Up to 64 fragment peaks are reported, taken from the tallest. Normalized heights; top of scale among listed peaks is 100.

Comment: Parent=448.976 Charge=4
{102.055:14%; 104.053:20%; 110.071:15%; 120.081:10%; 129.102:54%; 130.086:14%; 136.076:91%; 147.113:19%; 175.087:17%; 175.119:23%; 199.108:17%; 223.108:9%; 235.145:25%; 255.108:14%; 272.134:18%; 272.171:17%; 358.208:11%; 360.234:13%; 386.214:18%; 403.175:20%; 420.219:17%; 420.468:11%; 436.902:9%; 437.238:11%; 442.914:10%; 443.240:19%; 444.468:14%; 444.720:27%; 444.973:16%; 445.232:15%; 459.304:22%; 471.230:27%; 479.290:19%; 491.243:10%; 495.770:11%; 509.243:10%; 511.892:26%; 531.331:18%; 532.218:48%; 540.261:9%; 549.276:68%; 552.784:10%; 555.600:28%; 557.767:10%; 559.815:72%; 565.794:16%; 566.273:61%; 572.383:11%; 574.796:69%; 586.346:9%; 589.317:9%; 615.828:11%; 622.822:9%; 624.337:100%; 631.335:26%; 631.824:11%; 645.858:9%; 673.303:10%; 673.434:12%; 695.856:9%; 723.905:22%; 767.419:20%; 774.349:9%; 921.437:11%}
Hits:
  DRMEISRENMDRLK (prob. 99%)
PTMs: none | Cleavages seen: 10 of 13 | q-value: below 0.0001 | Source protein: Uncharacterized protein (Amuc_0513, B2UNY1) | Location: 285-298 | Taxon: Akkermansia muciniphila | Observed mass: 1791.875 Da
Annotated peaks: y1 = 147.11, y4 = 531.33, y9++ = 574.80, y10++ = 631.34, y11++ = 695.86, y13++++ = 420.22, b2 = 272.13, b3 = 403.18, b4 = 532.22, b7++ = 444.72, b8++ = 509.24, b12+++ = 511.89, y1-H2O = 129.10, y1-NH3 = 130.09, y9-H2O++ = 565.79, y10-NH3++ = 622.82, b2-NH3 = 255.11, precursor-H2O++++ = 444.47, Imm-E = 102.06, Imm-M = 104.05, y13++++ iso1 = 420.47

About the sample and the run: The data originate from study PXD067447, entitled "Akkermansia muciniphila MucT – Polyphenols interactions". This sample is of Akkermansia muciniphila ATCC BAA-835 origin. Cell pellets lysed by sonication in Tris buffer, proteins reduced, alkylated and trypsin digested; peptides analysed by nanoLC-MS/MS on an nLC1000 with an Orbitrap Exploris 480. Sample details: strain: MucT (ATCC BAA-835); material: cells; medium: basal medium; treatment: vehicle control; time: 21 h. Digestion enzyme: trypsin. Instrument: Orbitrap Exploris 480; fragmentation: HCD.